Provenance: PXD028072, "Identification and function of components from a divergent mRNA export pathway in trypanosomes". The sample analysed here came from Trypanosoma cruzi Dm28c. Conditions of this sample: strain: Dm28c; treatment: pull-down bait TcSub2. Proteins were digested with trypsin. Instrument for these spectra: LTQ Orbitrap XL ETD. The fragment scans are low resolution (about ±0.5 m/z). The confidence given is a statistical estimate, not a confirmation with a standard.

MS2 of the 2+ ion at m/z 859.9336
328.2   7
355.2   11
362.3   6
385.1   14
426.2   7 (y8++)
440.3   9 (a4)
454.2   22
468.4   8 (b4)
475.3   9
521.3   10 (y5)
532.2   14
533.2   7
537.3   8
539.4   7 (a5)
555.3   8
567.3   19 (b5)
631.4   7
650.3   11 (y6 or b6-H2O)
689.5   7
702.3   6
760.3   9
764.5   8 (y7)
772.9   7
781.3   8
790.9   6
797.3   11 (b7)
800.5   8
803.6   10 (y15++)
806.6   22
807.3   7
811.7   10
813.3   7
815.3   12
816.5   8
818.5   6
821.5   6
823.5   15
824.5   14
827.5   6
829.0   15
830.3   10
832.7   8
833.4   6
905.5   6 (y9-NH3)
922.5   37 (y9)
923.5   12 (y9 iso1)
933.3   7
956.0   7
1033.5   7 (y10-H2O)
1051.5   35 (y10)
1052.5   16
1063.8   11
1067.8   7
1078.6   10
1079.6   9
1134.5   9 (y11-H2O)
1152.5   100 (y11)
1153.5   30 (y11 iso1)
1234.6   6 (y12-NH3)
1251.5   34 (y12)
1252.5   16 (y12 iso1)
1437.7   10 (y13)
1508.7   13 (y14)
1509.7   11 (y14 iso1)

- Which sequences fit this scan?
    LPAWVTEASNESSLSK: 0.99

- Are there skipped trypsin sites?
  No.

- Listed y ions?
  y5, y7, y8, y9, y10, y11, y12, y13, y14 and y15.

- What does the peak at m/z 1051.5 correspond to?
  mz=1051.5; ion=y10; description=the last 10 residues (EASNESSLSK), charge 1+

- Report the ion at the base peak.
  m/z 1152.5 is labelled y11, which refers to the last 11 residues (TEASNESSLSK), charge 1+.